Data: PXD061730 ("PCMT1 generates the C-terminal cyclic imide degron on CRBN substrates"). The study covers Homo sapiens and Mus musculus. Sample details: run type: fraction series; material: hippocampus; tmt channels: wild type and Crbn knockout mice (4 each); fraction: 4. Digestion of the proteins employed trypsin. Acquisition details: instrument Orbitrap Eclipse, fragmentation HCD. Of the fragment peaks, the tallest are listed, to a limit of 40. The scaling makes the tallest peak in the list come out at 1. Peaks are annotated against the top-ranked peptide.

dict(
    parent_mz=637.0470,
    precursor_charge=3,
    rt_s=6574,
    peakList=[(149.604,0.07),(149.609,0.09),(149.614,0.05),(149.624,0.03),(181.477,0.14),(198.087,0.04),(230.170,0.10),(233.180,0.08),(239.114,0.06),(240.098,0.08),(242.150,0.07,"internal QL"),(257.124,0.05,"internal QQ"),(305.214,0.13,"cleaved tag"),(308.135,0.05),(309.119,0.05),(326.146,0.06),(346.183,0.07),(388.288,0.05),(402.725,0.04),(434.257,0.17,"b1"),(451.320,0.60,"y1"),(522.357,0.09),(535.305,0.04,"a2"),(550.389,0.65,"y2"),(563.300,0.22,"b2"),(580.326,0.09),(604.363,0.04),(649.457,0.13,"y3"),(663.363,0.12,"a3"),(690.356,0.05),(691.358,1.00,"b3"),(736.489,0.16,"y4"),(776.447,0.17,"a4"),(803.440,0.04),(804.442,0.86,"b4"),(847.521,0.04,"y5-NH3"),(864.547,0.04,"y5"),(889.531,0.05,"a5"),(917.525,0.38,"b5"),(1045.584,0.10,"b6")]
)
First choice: [TMTpro]-EEQLLQQSVVK[TMTpro]
Chance of being right: 99%
Modified residues: a TMTpro tag on the N-terminus and a TMTpro tag on K11
Calculated mass: 1908.1177 Da
Error: +0.8 ppm
Share of listed intensity explained: 78%
Cleavages seen: 10 of 10
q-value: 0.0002
Precursor neutral mass: 1908.119 Da
Residues whose order the peaks leave open: none